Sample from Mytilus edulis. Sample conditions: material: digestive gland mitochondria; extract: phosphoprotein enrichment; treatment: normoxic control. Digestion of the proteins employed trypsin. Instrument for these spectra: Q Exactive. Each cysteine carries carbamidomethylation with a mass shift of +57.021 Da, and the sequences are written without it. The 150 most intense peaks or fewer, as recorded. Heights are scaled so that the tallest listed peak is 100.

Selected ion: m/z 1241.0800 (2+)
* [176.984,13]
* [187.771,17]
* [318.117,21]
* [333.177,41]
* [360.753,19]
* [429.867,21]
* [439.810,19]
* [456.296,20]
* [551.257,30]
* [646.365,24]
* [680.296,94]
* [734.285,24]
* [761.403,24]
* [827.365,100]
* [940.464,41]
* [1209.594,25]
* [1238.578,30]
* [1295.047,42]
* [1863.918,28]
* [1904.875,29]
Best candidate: DANIHEFITSQPM(+15.99)GYDTIVGEK (very likely, 90%)
Mods: oxidation on M13
Molecular formula: C108H165N27O38S
Calculated mass: 2480.1530 Da
Intensity explained: 58%
Backbone bonds with an ion: 7 of 21
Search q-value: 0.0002
Protein match: ABCB1 (MEDL_34698, A0A8S3SN35)
Location: 975-996
Neutral mass: 2480.145 Da
Residues whose order the peaks leave open: D1-H5, T9-Y15, T17-V19, G20-K22
Interpreted peaks:
mz,ion
333.177,y3
646.365,y6
761.403,y7
551.257,b5
680.296,b6
827.365,b7
940.464,b8
1238.578,b11-18